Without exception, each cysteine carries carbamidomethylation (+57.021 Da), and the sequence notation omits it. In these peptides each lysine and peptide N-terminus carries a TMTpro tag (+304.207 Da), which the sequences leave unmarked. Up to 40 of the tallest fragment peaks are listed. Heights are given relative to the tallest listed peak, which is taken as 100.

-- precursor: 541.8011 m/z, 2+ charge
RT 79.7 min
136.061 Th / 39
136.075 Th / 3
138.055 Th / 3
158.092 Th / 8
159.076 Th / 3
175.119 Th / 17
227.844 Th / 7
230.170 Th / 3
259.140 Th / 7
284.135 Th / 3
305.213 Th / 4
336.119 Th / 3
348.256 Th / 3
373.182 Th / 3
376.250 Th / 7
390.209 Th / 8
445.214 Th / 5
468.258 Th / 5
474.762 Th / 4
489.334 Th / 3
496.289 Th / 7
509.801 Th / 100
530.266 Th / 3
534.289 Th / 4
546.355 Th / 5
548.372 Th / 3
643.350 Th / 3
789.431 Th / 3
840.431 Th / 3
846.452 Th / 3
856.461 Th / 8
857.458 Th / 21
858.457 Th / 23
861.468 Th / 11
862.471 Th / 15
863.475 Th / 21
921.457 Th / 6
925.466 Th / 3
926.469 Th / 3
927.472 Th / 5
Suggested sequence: ALGM[Oxidation]GGTR (confidence 99%)
Formula: C38[13C]7H80N12[15N]2O14S
Share of listed intensity explained: 44%
Bond coverage: 5 of 7
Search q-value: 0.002
From protein: Deoxynucleotidyltransferase terminal-interacting protein 1 (DNTTIP1, Q9H147)
Position in protein: 222-229
Observed mass: 1081.588 Da
Order taken from the database: G5-T7
Ion assignments: prec-CH4SO(2+) 509.801, y1 175.119, y1-NH3 158.092, y4 390.209, b1 376.250, y2-NH3 259.140, b3 546.355, whole tag 305.213, y7-CH4SO 643.350, y4-NH3 373.182, a1 348.256, b2 489.334, y6-CH4SO 530.266

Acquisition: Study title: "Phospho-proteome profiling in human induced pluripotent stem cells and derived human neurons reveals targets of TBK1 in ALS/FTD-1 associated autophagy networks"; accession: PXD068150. Organism: Homo sapiens. Conditions of this sample: method: TMTpro 18-plex, Orbitrap HCD MS2. The digest was prepared with trypsin. Fragmentation = HCD.